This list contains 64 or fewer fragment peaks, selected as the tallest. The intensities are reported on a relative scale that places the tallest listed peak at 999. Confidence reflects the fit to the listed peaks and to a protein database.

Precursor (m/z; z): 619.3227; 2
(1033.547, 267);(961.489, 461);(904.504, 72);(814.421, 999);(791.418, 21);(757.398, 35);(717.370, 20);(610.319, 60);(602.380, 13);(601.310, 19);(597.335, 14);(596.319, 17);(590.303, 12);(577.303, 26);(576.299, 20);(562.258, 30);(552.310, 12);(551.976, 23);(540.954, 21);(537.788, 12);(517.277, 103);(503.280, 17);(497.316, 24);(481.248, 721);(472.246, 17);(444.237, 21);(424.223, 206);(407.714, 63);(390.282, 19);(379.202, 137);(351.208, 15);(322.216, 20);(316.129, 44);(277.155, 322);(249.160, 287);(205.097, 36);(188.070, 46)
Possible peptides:
#1 YLFPNRLEW, 99%
Chemical formula: C61H84N14O14 | Calculated monoisotopic mass: 1236.6291 Da | Error: +1.4 ppm | Matched intensity: 87% | Measured neutral mass: 1236.631 Da
Fragment matches: y(1) 205.10; a(2) 249.16; b(2) 277.16; y(2)-H2O 316.13; y(6)²⁺ 407.71; b(3) 424.22; y(7)-H2O²⁺ 472.25; y(7)²⁺ 481.25; b(8)²⁺ 517.28; y(8)²⁺ 537.79; parent-H2O²⁺ 610.32; y(5) 717.37; b(6) 791.42; y(6) 814.42; b(7) 904.50; y(7) 961.49; b(8) 1033.55

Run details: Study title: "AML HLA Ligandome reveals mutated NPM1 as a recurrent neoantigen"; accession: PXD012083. Organism(s): Homo sapiens. Sample details: material: peripheral blood mononuclear cells; clinical group: acute myeloid leukemia; extract: HLA-bound peptides (immunoprecipitation). No enzymatic digestion preceded the measurement of these peptides. Fragmentation = CID.